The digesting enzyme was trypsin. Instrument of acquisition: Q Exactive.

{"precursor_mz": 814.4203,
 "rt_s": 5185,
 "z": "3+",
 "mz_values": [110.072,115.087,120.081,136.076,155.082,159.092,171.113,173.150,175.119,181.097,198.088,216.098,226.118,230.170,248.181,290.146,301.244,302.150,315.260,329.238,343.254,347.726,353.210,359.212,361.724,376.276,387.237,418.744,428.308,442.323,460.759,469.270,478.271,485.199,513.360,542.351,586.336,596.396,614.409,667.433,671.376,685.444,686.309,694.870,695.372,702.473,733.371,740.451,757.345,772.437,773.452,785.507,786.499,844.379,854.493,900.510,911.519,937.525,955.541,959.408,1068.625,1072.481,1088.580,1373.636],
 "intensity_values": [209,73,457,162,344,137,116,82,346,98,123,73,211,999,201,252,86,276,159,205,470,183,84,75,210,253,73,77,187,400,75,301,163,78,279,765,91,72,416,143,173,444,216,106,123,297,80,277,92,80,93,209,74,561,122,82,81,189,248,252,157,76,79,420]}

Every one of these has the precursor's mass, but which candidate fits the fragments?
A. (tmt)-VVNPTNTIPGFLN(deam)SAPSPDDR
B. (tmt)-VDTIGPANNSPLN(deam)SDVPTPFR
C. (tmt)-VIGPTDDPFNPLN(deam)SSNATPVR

Answer A: (tmt)-VVNPTNTIPGFLN(deam)SAPSPDDR. b and y ions with a match: 15 for A, 2 for B and 4 for C.

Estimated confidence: confident, 99%
Fragment matches:
120.081 → immonium F
175.119 → y1
230.170 → whole tag
290.146 → y2
301.244 → a1
302.150 → internal PGF
329.238 → b1
428.308 → b2
485.199 → y4-NH3
542.351 → b3
686.309 → y6
740.451 → b5
757.345 → y7
844.379 → y8
854.493 → b6
937.525 → b7-H2O
955.541 → b7
959.408 → y9
1068.625 → b8
1072.481 → y10
1373.636 → y13